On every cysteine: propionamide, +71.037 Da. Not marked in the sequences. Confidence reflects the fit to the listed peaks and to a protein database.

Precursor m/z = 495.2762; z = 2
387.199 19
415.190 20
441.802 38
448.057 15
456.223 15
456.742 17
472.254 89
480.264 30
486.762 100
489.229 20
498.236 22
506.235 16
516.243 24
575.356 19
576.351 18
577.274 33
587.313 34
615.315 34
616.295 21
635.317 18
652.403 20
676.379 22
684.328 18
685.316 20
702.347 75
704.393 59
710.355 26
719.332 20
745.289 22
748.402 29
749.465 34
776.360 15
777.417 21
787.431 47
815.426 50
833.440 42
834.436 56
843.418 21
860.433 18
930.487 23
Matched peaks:
y(5)+	575.356
y(6)+	704.393
y(7)+	833.440
b(3)+	415.190
b(4)+	516.243
b(5)+	615.315
b(6)+	702.347
b(7)+	815.426
b(4)-H2O+	498.236
b(6)-H2O+	684.328
b(6)-NH3+	685.316
a(3)+	387.199
a(5)+	587.313
a(7)+	787.431
p-NH3++	486.762
Hits: {"REETVSLR": "99%"}
Chemical formula: C40H72N14O15; Mass error: +7.8 ppm; Explained intensity: 47%; Protein match: Proteasome subunit beta type-1 (PSMB1, P20618); Organism: Homo sapiens; Neutral mass: 988.538 Da; Peptide ends: one end was not made by the enzyme; Stretches of unproven order: none

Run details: The biological source of the sample is Homo sapiens. Sample conditions: material: cerebral cortex; clinical group: chronic traumatic encephalopathy; extract: sarkosyl-insoluble fraction. Proteins were proteolysed with trypsin. MS/MS acquired on timsTOF Pro.